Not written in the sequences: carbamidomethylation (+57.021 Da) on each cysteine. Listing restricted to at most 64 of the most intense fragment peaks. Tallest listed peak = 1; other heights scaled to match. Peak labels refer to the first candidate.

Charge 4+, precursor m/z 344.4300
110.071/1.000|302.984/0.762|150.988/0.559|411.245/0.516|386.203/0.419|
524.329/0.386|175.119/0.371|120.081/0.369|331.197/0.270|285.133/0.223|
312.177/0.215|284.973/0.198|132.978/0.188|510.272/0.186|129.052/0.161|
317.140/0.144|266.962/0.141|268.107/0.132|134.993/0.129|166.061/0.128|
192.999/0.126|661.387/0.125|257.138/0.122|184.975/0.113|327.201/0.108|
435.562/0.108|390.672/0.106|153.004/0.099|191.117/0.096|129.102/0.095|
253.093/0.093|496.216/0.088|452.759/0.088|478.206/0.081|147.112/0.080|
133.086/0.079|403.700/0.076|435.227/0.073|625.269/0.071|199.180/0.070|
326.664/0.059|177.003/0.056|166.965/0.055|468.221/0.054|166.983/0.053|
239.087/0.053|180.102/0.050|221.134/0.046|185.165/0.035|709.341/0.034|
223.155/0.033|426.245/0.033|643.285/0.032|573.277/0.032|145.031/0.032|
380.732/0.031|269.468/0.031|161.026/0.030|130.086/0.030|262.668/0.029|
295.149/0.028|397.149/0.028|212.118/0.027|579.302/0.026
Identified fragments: immonium H 110.071 | immonium F 120.081 | y1 175.119 | a2 191.117 | y5³⁺ 221.134 | HD internal 253.093 | FH-CO internal 257.138 | y4²⁺ 262.668 | FH internal 285.133 | y2-NH3 295.149 | y2 312.177 | y5²⁺ 331.197 | y6²⁺ 380.732 | y10³⁺ 386.203 | HDGS internal 397.149 | y3 411.245 | y11³⁺ 435.227 | y11³⁺+i 435.562 | y8²⁺ 452.759 | y9²⁺ 510.272 | y4 524.329 | y5 661.387
Putative peptide: AFHDGSVHIVHR
Estimated confidence: very high, 99%
Next best: nothing close
Mods: none | Precursor mass error: -3.2 ppm | Backbone bonds with an ion: 10 of 11 | Order not fixed by the main ion series: G5-S6

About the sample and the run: The origin of the sample is Homo sapiens. Which fragmentation method? HCD.